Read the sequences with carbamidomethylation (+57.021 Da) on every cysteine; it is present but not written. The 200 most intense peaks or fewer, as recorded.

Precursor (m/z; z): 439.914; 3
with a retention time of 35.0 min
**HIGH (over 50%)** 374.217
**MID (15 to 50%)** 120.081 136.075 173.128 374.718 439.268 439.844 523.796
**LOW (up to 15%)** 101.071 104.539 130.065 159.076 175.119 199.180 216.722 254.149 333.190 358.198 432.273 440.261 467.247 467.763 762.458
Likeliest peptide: ASILADPAFTRR (almost certain, 99%)
Bond coverage: 6 of 11
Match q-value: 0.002
Measured neutral mass: 1316.720 Da
Residues whose order the peaks leave open: A1-S2, A5-D6, P7-F9, T10-R11
Assigned peaks: y1 (175.119), y3 (432.273), y6^2+ (374.217), y8^2+ (467.247), y9^2+ (523.796), b2 (159.076), b3-H2O (254.149), immonium F (120.081), y6^2+ 13C (374.718)

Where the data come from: Proteins were cut into peptides with trypsin. Instrument: Q Exactive HF.